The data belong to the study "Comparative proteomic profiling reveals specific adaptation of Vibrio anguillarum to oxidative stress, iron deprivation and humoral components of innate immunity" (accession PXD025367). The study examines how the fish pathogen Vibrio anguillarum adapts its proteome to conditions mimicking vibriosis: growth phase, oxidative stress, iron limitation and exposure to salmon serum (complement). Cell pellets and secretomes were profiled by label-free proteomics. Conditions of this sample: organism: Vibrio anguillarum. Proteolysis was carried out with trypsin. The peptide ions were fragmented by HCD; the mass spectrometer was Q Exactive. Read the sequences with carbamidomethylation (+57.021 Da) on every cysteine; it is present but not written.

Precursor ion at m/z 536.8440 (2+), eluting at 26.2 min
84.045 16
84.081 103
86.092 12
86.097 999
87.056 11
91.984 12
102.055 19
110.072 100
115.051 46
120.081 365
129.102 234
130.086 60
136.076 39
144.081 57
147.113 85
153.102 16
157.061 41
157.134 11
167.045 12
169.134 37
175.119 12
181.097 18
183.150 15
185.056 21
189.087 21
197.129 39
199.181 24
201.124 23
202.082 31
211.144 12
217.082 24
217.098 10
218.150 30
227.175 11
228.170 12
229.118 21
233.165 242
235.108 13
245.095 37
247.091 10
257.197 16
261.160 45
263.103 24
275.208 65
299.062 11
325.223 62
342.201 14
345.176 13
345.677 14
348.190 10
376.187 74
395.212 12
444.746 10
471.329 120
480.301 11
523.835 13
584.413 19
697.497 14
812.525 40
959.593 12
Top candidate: IFDLLPVKK (confident, 99%)
Molecular formula: C53H89N11O12
Monoisotopic mass: 1071.6692 Da
Error: +3.9 ppm
Cleavages seen: 7 of 8
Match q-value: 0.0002
Precursor neutral mass: 1071.673 Da
Peak annotations:
immonium K-NH3 84.08
immonium L/I 86.10
immonium F 120.08
y1-H2O 129.10
y1-NH3 130.09
y1 147.11
internal PV-CO 169.13
internal LP-CO 183.15
internal PV 197.13
internal LL-CO 199.18
internal DL-CO 201.12
internal LP 211.14
internal LL 227.18
internal VK 228.17
internal DL 229.12
a2 233.17
internal FD-CO 235.11
y2-H2O 257.20
b2 261.16
internal FD 263.10
y2 275.21
internal PVK 325.22
internal DLL 342.20
a3 348.19
b3 376.19
y4 471.33
y8^2+ 480.30
y5 584.41
y6 697.50
y7 812.53
y8 959.59